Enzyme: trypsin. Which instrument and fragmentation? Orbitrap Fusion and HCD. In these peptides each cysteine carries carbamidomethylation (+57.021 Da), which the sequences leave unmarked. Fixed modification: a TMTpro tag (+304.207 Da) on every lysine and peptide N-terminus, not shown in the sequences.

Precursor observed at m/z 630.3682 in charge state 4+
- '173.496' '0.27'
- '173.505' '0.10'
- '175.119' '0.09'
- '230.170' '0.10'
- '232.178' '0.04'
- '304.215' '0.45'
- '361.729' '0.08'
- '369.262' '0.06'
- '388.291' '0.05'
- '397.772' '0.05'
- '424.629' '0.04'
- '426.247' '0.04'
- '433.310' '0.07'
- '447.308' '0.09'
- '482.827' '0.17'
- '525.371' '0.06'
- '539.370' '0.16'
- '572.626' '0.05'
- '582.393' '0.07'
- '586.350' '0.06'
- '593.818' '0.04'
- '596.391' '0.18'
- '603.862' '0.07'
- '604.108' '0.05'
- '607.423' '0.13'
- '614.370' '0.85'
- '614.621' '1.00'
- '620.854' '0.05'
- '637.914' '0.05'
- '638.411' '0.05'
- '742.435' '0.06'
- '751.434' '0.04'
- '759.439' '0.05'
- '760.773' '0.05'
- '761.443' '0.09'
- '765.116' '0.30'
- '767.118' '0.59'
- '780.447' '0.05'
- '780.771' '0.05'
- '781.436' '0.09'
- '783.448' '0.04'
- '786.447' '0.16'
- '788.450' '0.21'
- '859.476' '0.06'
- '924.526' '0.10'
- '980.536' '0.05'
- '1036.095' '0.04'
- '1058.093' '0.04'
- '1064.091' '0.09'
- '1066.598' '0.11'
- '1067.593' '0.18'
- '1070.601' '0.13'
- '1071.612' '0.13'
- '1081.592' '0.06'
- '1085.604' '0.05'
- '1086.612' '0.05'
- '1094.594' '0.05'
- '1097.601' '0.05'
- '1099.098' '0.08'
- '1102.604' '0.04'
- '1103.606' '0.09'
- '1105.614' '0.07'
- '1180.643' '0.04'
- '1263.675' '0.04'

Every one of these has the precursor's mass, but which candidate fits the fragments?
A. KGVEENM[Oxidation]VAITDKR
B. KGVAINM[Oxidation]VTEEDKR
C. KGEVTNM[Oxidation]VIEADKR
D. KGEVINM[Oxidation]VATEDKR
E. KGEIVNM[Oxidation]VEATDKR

B (KGVAINM[Oxidation]VTEEDKR). b and y ions matched: 7 for A, 14 for B, 7 for C, 7 for D and 6 for E.

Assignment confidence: firm
Annotation: prec-CH4SO++++ 13C 614.621, prec-CH4SO++++ 614.370, y(2)++ 304.215, b(6)++ 596.391, b(4)++ 482.827, b(5)++ 539.370, y(2) 607.423, b(3)++ 447.308, y(1) 175.119, y(3)++ 361.729, b(1)++ 369.262, y(6) 1081.592, b(2)++ 397.772, y(5) 980.536, y(7) 1180.643, y(4)++ 426.247